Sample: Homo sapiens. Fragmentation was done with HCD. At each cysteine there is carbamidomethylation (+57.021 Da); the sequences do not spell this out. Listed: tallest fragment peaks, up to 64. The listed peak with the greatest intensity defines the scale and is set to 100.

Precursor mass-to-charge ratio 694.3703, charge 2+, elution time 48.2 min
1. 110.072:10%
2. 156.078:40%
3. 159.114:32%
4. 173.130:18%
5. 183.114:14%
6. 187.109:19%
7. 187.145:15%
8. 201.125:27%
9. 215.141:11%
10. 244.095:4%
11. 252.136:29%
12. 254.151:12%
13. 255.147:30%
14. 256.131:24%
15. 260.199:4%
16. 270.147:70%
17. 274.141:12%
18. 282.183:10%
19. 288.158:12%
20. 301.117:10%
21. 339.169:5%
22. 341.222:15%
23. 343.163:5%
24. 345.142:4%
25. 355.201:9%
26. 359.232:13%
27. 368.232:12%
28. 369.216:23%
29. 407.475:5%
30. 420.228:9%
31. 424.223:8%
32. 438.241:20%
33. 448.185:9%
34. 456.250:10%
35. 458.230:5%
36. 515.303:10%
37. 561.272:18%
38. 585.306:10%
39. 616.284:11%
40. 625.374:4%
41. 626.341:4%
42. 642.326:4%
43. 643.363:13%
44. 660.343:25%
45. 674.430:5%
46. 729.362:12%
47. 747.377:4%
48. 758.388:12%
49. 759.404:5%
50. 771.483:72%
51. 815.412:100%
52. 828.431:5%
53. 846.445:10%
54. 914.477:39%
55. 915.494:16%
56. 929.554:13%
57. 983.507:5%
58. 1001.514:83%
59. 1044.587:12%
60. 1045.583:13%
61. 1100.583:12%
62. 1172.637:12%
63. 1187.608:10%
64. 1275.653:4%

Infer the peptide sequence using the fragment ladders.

The uncharged mass of the precursor at m/z 694.3703 (2+) is 1386.726 Da.

Reading from the C-terminal end, the y series starts at water plus a proton (19.018):
y1 156.078: +137.060 = H
y2 255.147: +99.069 = V
y3 368.232: +113.085 = L/I
y4 515.303: +147.071 = F
y5 643.363: +128.060 = Q
y6 758.388: +115.025 = D
y7 815.412: +57.024 = G
y8 914.477: +99.065 = V
y9 1001.514: +87.037 = S
y10 1100.583: +99.069 = V
y11 1187.608: +87.025 = S
Delta mass, final y ion to intact peptide (MH+): 200.13 = maybe L/I + S, or T + V; order not shown

The b-ion series, read from the N-terminus, with a start of 1.007 (one proton):
b2 201.125: +200.118 = maybe L/I + S, or T + V; order not shown
b3 288.158: +87.033 = S

Putting the steps together: [gap 200.118]SVSVGDQFLVH. This is not a full sequence. Read L as L or I.

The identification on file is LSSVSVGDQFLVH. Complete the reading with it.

200.118: LS, 200.116 by calculation
The peptide's calculated mass is 1386.714 Da.

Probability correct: 0.99
Interpreted peaks: 110.072 is imm. H; 156.078 is y1; 159.114 is internal-SV-CO; 173.130 is a2; 183.114 is b2-H2O; 187.109 is internal-SV; 201.125 is b2; 244.095 is internal-DQ; 255.147 is y2; 256.131 is internal-SSV-H2O; 270.147 is b3-H2O; 274.141 is internal-SSV; 288.158 is b3; 301.117 is internal-GDQ; 368.232 is y3; 369.216 is b4-H2O; 448.185 is internal-GDQF; 456.250 is b5-H2O; 515.303 is y4; 585.306 is y11-H2O++; 626.341 is y5-NH3; 643.363 is y5; 758.388 is y6; 815.412 is y7; 914.477 is y8; 983.507 is y9-H2O; 1001.514 is y9; 1100.583 is y10; 1187.608 is y11